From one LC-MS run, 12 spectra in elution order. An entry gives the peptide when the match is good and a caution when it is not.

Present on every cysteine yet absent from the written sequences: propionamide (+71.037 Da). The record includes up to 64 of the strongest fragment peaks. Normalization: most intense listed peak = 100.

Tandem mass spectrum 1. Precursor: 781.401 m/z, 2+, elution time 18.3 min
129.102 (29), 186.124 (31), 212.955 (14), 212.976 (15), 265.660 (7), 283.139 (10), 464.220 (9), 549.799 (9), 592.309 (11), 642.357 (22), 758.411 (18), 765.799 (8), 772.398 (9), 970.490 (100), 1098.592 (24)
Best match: YDGKKPDTLGPNTR
Est. probability: 90%
Calculated mass: 1560.7896 Da | Residues whose order the peaks leave open: Y1-D2, G3-K4, P6-D7, T8-R14
Annotated peaks: 758.41 (y7), 970.49 (y9), 1098.59 (y10), 549.80 (y10 2+), 642.36 (y12 2+), 464.22 (b4), 592.31 (b5), 772.40 (prec-H2O 2+), 186.12 (int. GK)

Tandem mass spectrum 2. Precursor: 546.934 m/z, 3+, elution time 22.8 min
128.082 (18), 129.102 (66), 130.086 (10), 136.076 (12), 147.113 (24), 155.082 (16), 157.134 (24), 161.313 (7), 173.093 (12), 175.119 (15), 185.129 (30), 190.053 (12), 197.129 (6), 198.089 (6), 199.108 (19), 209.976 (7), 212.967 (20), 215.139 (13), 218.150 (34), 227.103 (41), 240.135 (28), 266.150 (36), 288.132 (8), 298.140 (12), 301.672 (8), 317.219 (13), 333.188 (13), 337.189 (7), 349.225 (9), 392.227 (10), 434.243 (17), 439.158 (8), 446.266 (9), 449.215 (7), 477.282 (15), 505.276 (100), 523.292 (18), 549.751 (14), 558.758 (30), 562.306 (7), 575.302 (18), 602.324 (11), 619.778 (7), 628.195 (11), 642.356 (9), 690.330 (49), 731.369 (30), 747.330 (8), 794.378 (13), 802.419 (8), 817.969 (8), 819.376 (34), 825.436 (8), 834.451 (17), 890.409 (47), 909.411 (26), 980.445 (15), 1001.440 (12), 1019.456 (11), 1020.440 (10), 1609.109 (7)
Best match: EKPPAPEAEDEEVAK
Est. probability: 99%
Calculated mass: 1637.7784 Da | Protein match: Retinol dehydrogenase 13 (RDH13, F6PY02) | Taxon: Bos taurus | Residues whose order the peaks leave open: E1-A5
Annotated peaks: 147.11 (y1), 218.15 (y2), 317.22 (y3), 446.27 (y4), 575.30 (y5), 690.33 (y6), 819.38 (y7), 890.41 (y8), 1019.46 (y9), 558.76 (y10 2+), 523.29 (b5), 129.10 (y1-H2O), 130.09 (y1-NH3), 1001.44 (y9-H2O), 549.75 (y10-H2O 2+), 240.14 (b2-H2O), 337.19 (b3-H2O), 434.24 (b4-H2O), 505.28 (b5-H2O), 602.32 (b6-H2O), 301.67 (b6-H2O 2+), 731.37 (b7-H2O), 802.42 (b8-H2O), 199.11 (int. PE-CO), 227.10 (int. PE), 266.15 (int. PPA), 298.14 (int. APE)

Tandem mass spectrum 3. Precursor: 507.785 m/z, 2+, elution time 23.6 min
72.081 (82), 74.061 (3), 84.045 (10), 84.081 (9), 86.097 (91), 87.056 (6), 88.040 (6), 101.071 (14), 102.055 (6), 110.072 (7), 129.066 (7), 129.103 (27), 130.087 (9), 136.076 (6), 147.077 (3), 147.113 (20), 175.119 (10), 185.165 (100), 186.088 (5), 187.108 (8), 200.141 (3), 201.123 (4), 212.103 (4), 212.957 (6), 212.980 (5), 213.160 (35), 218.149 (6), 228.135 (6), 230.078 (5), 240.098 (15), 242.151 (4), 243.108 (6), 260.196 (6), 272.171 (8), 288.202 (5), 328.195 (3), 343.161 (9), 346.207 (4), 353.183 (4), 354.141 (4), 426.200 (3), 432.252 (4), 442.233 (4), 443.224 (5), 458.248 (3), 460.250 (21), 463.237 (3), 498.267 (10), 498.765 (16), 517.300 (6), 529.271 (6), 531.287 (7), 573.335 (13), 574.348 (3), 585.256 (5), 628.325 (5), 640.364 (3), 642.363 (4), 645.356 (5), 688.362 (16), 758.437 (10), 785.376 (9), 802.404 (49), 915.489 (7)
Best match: VLNDINQAK
Est. probability: 99%
Calculated mass: 1013.5506 Da | Protein match: Peroxisomal carnitine O-octanoyltransferase (CROT, O19094) | Taxon: Bos taurus | Residues whose order the peaks leave open: none
Annotated peaks: 147.11 (y1), 218.15 (y2), 346.21 (y3), 460.25 (y4), 573.34 (y5), 688.36 (y6), 802.40 (y7), 915.49 (y8), 458.25 (y8 2+), 213.16 (b2), 442.23 (b4), 129.10 (y1-H2O), 130.09 (y1-NH3), 200.14 (y2-H2O), 201.12 (y2-NH3), 328.20 (y3-H2O), 443.22 (y4-NH3), 785.38 (y7-NH3), 185.17 (a2), 228.14 (int. LN), 230.08 (int. ND), 243.11 (int. NQ), 343.16 (int. LND), 72.08 (immonium V), 84.05 (immonium Q-NH3), 84.08 (immonium K-NH3), 86.10 (immonium L/I), 87.06 (immonium N), 88.04 (immonium D), 101.07 (immonium Q)

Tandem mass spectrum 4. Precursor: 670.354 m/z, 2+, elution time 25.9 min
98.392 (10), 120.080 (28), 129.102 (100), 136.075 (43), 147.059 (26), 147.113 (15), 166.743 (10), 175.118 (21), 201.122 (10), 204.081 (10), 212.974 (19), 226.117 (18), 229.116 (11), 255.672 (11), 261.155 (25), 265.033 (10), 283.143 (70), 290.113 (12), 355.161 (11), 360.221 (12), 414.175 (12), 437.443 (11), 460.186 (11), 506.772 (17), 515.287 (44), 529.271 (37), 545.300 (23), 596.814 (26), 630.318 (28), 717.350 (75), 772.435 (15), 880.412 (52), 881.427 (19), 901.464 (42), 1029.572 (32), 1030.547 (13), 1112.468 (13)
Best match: FYKENLGQVNK
Est. probability: 99%
Calculated mass: 1338.6932 Da | Protein match: Epoxide hydrolase 1 (EPHX1, A0A3Q1M9R4) | Taxon: Bos taurus | Residues whose order the peaks leave open: N5-L6, G7-Q8
Annotated peaks: 147.11 (y1), 261.16 (y2), 360.22 (y3), 545.30 (y5), 772.44 (y7), 901.46 (y8), 1029.57 (y9), 515.29 (y9 2+), 596.81 (y10 2+), 129.10 (y1-H2O), 506.77 (y9-NH3 2+), 283.14 (a2), 120.08 (immonium F), 136.08 (immonium Y)
Further peaks fit a co-eluting peptide: LDGCYSTPQER, 2+, precursor 670.30. Ions: 175.12 (y1), 229.12 (b2), 460.19 (b4), 529.27 (y4), 630.32 (y5), 717.35 (y6), 880.41 (y7)

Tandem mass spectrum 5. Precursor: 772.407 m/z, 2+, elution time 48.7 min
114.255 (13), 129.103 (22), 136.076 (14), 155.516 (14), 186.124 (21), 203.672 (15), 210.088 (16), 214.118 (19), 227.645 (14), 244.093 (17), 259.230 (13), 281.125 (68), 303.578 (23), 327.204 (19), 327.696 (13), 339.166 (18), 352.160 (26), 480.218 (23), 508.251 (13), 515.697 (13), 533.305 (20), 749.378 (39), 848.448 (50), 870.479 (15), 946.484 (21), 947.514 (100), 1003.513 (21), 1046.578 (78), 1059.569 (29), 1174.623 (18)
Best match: KGAADPGPPRHSPTR
Est. probability: 60%
Annotated peaks: 186.12 (b2), 947.51 (b10), 339.17 (b8-NH3 2+)

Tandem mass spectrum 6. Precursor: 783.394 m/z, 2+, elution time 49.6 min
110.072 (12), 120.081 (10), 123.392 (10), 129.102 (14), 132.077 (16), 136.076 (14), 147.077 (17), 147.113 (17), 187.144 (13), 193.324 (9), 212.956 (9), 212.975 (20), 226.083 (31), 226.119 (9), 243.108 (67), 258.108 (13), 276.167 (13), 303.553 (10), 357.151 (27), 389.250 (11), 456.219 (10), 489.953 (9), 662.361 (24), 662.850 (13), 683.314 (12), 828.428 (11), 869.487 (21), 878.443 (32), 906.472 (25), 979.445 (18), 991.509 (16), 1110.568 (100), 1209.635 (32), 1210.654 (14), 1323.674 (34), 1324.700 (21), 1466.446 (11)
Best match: NQNVGFNNAAFITR
Est. probability: 90%
Calculated mass: 1564.7746 Da | Protein match: GDP-Man:Man(3)GlcNAc(2)-PP-Dol alpha-1,2-mannosyltransferase (ALG11, A0AAA9T257) | Taxon: Bos taurus | Residues whose order the peaks leave open: N1-Q2, G5-F6, N7-F11, T13-R14
Annotated peaks: 276.17 (y2), 389.25 (y3), 906.47 (y8), 1110.57 (y10), 1209.64 (y11), 1323.67 (y12), 243.11 (b2), 357.15 (b3), 456.22 (b4), 226.08 (b2-NH3), 120.08 (immonium F)

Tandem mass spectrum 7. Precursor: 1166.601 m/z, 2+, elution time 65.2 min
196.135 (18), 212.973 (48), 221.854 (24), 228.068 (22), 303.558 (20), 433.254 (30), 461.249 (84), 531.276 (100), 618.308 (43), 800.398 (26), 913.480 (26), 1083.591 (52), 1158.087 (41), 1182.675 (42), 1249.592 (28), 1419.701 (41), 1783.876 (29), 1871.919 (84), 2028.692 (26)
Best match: (-17.03)-QVIHPNQIAVVQEQFSPSAEK
Est. probability: 90%
Calculated mass: 2331.1859 Da | Residues whose order the peaks leave open: Q1-H4, P5-Q7, A9-V10, Q12-F15, P17-K21
Annotated peaks: 531.28 (y5), 618.31 (y6), 1249.59 (y11), 1419.70 (y13), 1871.92 (y17), 461.25 (b4), 800.40 (b7), 913.48 (b8), 1083.59 (b10), 1182.68 (b11), 1783.88 (b16-H2O), 433.25 (a4), 1158.09 (prec-NH3 2+)

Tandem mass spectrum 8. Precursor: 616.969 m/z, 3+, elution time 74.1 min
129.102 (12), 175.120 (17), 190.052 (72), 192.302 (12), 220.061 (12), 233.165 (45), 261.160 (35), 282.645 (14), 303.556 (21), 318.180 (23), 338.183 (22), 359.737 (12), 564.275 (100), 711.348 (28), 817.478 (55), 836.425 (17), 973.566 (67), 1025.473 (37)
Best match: (+42.01)-M(+15.99)QLTHQLDLFPEYR
Est. probability: 90%
Calculated mass: 1847.8876 Da | Protein match: TP53RK binding protein (TPRKB, A0ABI0NLU8) | Taxon: Bos taurus | Residues whose order the peaks leave open: Q2-D8, P11-E12
Annotated peaks: 175.12 (y1), 338.18 (y2), 564.28 (y4), 282.65 (y4 2+), 711.35 (y5), 190.05 (b1), 1025.47 (b8), 233.17 (int. LF-CO), 261.16 (int. LF)

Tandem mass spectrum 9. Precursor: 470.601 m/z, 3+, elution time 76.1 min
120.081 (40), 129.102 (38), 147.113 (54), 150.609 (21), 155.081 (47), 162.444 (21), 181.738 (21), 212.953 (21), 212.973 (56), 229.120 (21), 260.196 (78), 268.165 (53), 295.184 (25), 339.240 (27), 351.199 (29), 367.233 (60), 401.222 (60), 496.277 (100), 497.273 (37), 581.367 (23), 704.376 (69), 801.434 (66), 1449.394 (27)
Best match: PGIVELPSLEDLK
Est. probability: 99%
Calculated mass: 1408.7813 Da | Protein match: NADH dehydrogenase [ubiquinone] 1 alpha subcomplex subunit 8 (NDUFA8, P42029) | Taxon: Bos taurus | Residues whose order the peaks leave open: P1-G2, S8-D11
Annotated peaks: 147.11 (y1), 260.20 (y2), 704.38 (y6), 801.43 (y7), 401.22 (y7 2+), 155.08 (b2), 268.17 (b3), 367.23 (b4), 496.28 (b5), 129.10 (y1-H2O), 339.24 (a4), 229.12 (int. VE)

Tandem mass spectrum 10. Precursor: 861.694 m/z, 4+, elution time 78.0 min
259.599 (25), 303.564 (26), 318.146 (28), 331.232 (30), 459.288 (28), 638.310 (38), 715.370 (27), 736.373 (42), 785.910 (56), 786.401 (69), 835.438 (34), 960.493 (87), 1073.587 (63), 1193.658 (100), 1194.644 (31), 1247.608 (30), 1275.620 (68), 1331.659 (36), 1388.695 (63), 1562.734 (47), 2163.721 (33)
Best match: LQAEGHLCPSPAPVVVIVCGGNSIDSGELQALK
Est. probability: 90%
Calculated mass: 3442.7589 Da | Protein match: L-serine deaminase (SDSL, A5PKH5) | Taxon: Bos taurus | Residues whose order the peaks leave open: L1-A12, P13-V14, I17-V18, G21-S23, D25-L29, A31-K33
Annotated peaks: 331.23 (y3), 459.29 (y4), 960.49 (y9), 1073.59 (y10), 1331.66 (y13), 1388.70 (y14), 1562.73 (y15), 1275.62 (b12), 638.31 (b12 2+), 736.37 (b14 2+), 785.91 (b15 2+), 835.44 (b16 2+), 1247.61 (a12)

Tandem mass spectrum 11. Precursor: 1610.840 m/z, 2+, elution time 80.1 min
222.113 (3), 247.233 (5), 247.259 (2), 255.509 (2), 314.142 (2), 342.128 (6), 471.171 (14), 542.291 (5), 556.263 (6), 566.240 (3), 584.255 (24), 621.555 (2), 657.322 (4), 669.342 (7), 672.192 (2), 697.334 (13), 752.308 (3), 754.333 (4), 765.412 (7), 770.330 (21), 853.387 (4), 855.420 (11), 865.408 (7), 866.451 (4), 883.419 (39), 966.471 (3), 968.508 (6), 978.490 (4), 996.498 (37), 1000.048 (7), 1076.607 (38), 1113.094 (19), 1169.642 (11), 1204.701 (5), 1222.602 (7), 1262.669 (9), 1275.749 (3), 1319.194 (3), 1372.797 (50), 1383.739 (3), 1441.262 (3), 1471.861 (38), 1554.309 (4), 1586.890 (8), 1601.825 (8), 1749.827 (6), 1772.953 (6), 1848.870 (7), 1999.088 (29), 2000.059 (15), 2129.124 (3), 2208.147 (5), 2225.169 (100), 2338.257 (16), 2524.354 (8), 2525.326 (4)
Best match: IPEDEIWLPEPESVDVPAKPITTTFLQR
Est. probability: 99%
Calculated mass: 3219.6703 Da | Protein match: Amine oxidase [flavin-containing] B (MAOB, P56560) | Taxon: Bos taurus | Residues whose order the peaks leave open: P2-E3, P9-E10, P11-V14, P20-T22, T23-R28
Annotated peaks: 765.41 (y6), 1076.61 (y9), 1204.70 (y10), 1275.75 (y11), 1372.80 (y12), 1471.86 (y13), 1586.89 (y14), 1999.09 (y18), 1000.05 (y18 2+), 2225.17 (y20), 1113.09 (y20 2+), 2338.26 (y21), 1169.64 (y21 2+), 2524.35 (y22), 1262.67 (y22 2+), 1319.19 (y23 2+), 1383.74 (y24 2+), 1441.26 (y25 2+), 1554.31 (y27 2+), 584.26 (b5), 697.33 (b6), 883.42 (b7), 996.50 (b8), 1222.60 (b10), 1749.83 (b15), 1848.87 (b16), 2208.15 (y20-NH3), 566.24 (b5-H2O), 865.41 (b7-H2O), 978.49 (b8-H2O), 556.26 (a5), 669.34 (a6), 855.42 (a7), 968.51 (a8), 1601.83 (prec-H2O 2+), 342.13 (int. PED), 471.17 (int. PEDE), 770.33 (int. PEDEIW)

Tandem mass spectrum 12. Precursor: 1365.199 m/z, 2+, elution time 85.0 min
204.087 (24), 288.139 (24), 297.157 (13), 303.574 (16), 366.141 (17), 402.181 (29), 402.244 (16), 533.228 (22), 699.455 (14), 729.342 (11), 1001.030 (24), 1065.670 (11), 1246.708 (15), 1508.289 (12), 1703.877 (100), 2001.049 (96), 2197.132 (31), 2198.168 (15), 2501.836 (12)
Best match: ICNMPVPSLPNMDAIFSEALLQVR
Est. probability: 90%
Calculated mass: 2728.3751 Da | Protein match: Peroxisomal bifunctional enzyme (EHHADH, A0AAA9SND8) | Taxon: Bos taurus | Residues whose order the peaks leave open: I1-C2, P5-V6, P7-L9, P10-D13, A14-E18, A19-L21, Q22-R24
Annotated peaks: 402.24 (y3), 699.46 (y6), 1246.71 (y11), 1703.88 (y15), 2001.05 (y18), 1001.03 (y18 2+), 288.14 (b2), 402.18 (b3), 533.23 (b4), 729.34 (b6)

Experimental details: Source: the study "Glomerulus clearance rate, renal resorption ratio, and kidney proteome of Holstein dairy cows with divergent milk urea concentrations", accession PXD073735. Sample origin: Bos taurus. Experimental condition: strain: German Holstein; material: kidney cortex and medulla; medium: total mixed ration, 15% crude protein. Digestion: trypsin. Tandem mass spectra were obtained on Q Exactive HF.